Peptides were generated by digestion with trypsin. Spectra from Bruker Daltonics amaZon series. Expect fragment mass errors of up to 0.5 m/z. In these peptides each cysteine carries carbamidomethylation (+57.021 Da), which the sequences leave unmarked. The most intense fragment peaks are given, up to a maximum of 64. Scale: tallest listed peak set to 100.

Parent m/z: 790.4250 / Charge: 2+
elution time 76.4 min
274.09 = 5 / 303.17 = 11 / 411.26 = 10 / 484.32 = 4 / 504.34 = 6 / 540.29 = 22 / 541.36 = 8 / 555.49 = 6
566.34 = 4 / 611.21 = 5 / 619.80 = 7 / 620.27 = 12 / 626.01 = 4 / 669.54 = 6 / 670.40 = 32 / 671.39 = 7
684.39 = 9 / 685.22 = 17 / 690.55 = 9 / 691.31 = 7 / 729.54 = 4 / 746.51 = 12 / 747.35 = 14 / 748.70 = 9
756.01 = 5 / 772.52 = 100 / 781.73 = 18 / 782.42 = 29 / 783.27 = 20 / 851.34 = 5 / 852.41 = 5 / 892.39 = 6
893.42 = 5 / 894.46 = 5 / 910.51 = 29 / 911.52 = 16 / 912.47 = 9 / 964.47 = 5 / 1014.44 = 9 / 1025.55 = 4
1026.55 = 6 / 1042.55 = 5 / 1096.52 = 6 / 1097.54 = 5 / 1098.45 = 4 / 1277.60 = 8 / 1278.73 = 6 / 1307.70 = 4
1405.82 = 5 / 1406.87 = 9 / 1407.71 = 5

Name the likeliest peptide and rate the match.
VIEAAADQLEEHVR
Reliability: 0.99

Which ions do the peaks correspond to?
670.40 -> b7+, 910.51 -> y7+, 782.42 -> y6+, 540.29 -> y4+, 781.73 -> p-H2O++, 911.52 -> b9+, 620.27 -> y11++, 411.26 -> y3+, 912.47 -> b9+ M+1, 684.39 -> y12++, 541.36 -> y4+ M+1, 671.39 -> b7+ M+1, 669.54 -> y5+, 892.39 -> y7-H2O+, 1096.52 -> y9+, 555.49 -> b6+, 504.34 -> y8-H2O++, 1405.82 -> b13+, 274.09 -> y2+, 1025.55 -> y8+, 484.32 -> b5+

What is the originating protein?
Replication protein A C-terminal domain-containing protein (dsmv_1376, S7U2Z7), residues 21 to 34.

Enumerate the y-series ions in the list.
y2, y3, y4, y5, y6, y7, y8, y9, y11 and y12.

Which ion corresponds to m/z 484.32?
m/z 484.32 is b5+: the first 5 residues (VIEAA), charge 1+.